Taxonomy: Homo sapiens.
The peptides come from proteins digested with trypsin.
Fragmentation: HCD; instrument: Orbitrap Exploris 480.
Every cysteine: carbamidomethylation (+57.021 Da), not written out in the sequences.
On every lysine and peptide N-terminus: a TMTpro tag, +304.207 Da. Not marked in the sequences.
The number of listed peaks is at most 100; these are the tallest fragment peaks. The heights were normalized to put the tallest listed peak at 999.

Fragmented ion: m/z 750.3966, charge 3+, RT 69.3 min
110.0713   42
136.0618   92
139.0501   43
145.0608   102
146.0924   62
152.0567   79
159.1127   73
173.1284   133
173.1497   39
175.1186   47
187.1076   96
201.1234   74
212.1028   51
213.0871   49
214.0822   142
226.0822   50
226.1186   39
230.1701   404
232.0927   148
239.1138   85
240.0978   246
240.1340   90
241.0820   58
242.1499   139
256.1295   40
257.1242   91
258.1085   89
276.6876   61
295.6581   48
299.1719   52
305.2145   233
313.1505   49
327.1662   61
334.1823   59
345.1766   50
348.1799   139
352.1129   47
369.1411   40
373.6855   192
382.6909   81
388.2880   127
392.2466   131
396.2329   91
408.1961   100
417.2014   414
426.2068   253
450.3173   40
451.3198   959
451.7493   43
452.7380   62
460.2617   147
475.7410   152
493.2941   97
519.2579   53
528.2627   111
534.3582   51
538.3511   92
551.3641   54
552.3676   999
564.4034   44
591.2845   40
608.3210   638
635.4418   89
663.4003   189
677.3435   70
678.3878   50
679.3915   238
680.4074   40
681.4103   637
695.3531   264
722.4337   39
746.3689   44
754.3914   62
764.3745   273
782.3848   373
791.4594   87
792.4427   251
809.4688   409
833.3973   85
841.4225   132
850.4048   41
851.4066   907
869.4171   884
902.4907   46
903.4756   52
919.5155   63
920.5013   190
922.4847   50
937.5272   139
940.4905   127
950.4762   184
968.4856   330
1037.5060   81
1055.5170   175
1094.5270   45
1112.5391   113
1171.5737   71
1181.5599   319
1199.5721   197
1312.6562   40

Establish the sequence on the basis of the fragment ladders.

Precursor neutral mass is 2248.168 Da (m/z 750.3966, charge state 3+).

y ladder, starting at 19.018 for water plus a proton, read from the C-terminus:
y1 451.3198: +432.3020 = K(+304.21)
y2 552.3676: +101.0478 = T
y3 681.4103: +129.0427 = E
y4 809.4688: +128.0585 = Q
y5 937.5272: +128.0584 = Q
Delta (MH+ - last y): 1311.65 = a gap of unknown composition

Reading from the N-terminal end, the b series starts at a proton (1.007):
b1 392.2466: +391.2393 = S with the terminal +304.21
b2 493.2941: +101.0475 = T
b3 608.3210: +115.0269 = D
b4 695.3531: +87.0321 = S
b5 782.3848: +87.0317 = S
b6 869.4171: +87.0323 = S
b7 968.4856: +99.0685 = V
b8 1055.5170: +87.0314 = S
b9 1112.5391: +57.0221 = G
b10 1199.5721: +87.0330 = S
b11 1312.6562: +113.0841 = L/I

The matched peptide is STDSSSVSGSLQQETK, calculated mass 2248.168 Da. The masses do not tell L from I, so that choice is not read from the ladders.

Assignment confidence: 99%
Labelled peaks: 552.3676 = y2, 451.3198 = y1, 851.4066 = b6-H2O, 869.4171 = b6, 608.3210 = b3, 681.4103 = y3, 809.4688 = y4, 782.3848 = b5, 968.4856 = b7, 1181.5599 = b10-H2O, 764.3745 = b5-H2O, 695.3531 = b4, 792.4427 = y4-NH3, 240.0978 = internal-QE-H2O, 305.2145 = intact tag, 1199.5721 = b10, 920.5013 = y5-NH3, 663.4003 = y3-H2O, 950.4762 = b7-H2O, 1055.5170 = b8, 232.0927 = internal-SGS, 460.2617 = y5-H2O++, 214.0822 = internal-SGS-H2O, 242.1499 = internal-LQ, 937.5272 = y5, 173.1284 = internal-SL-CO, 841.4225 = a6, 392.2466 = b1, 940.4905 = a7, 1112.5391 = b9, 145.0608 = internal-SG, 493.2941 = b2, 187.1076 = internal-SV, 396.2329 = y4-H2O++, 257.1242 = internal-QQ, 258.1085 = internal-QE, 791.4594 = y4-H2O, 1037.5060 = b8-H2O, 201.1234 = internal-SL, 159.1127 = internal-SV-CO, 1171.5737 = a10, 677.3435 = b4-H2O, 919.5155 = y5-H2O, 754.3914 = a5, 276.6876 = y2++, 534.3582 = y2-H2O, 345.1766 = internal-SGSL, 1094.5270 = b9-H2O, 1312.6562 = b11